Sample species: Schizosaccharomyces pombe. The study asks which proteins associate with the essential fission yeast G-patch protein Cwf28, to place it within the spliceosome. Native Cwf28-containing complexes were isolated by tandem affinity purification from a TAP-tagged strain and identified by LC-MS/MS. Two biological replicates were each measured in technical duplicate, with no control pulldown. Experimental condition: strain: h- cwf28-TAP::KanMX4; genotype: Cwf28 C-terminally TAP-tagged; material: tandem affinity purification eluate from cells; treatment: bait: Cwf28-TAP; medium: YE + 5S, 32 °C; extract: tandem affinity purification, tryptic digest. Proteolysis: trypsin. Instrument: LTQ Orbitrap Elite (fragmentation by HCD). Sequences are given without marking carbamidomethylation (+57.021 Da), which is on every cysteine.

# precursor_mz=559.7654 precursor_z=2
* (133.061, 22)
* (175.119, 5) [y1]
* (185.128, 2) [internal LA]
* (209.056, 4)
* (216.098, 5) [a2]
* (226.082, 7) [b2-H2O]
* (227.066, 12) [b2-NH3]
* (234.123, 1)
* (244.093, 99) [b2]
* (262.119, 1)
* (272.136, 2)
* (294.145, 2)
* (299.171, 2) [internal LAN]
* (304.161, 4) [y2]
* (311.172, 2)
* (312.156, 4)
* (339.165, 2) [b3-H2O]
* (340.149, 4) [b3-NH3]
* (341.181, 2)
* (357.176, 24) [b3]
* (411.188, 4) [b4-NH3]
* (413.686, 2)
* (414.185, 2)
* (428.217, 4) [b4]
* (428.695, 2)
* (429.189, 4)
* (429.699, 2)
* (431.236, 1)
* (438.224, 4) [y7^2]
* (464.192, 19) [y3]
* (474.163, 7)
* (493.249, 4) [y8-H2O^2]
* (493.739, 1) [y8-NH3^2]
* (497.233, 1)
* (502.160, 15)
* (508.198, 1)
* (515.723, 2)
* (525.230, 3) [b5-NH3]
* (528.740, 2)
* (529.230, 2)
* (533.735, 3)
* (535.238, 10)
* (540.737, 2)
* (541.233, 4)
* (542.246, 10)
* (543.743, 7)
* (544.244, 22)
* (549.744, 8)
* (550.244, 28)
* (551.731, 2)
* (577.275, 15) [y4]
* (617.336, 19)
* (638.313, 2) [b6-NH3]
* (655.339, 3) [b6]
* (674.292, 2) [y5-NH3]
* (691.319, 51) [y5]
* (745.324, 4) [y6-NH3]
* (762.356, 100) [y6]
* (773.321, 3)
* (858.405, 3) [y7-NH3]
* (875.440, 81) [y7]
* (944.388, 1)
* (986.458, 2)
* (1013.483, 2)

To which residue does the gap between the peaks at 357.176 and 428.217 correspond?
Observed difference: 71.041. Matching residue: alanine (A). Residue mass: 71.037.

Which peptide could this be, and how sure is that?
1. DQLANLCER: 99%

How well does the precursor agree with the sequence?
Calculated m/z 559.7666 implies an error of -2.1 ppm.